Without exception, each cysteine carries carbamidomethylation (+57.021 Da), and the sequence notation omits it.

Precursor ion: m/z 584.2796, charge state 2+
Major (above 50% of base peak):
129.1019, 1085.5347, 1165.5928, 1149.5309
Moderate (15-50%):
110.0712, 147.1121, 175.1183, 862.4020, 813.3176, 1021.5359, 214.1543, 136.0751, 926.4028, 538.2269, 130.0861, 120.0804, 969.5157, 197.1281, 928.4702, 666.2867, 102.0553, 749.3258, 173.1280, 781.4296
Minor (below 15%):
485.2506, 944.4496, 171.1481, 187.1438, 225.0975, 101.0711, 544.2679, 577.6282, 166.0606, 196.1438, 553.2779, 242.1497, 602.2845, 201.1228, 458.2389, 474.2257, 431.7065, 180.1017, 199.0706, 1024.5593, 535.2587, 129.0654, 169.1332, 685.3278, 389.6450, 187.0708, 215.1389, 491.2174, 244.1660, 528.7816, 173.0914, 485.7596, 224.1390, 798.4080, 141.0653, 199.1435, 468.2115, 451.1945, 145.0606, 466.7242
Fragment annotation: 175.12 (y1), 451.19 (y3), 538.23 (y4), 666.29 (y5), 813.32 (y6), 926.40 (y7), 242.15 (b2), 474.23 (y4-CH4SO), 602.28 (y5-CH4SO), 749.33 (y6-CH4SO), 862.40 (y7-CH4SO), 224.14 (b2-H2O), 101.07 (a1), 214.15 (a2), 102.06 (immonium E)
Peptide: QLIM[Oxidation]QSEM[Oxidation]R - 0.99
Theoretical neutral mass: 1166.5424 Da; Matched intensity: 24%; Bonds covered: 6 of 8; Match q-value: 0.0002; Protein match: Plasminogen receptor (KT) (PLGRKT, Q9HBL7); Residues: 31-39; Species: Homo sapiens

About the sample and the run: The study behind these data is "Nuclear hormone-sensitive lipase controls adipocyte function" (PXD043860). The sample was obtained from Homo sapiens. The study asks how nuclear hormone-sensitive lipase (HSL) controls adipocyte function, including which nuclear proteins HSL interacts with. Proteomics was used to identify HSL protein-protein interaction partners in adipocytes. Proteins were proteolysed with trypsin. The peptides were measured on Q Exactive. Processing: isotope clusters collapsed and converted to charge 1; other peaks left as measured.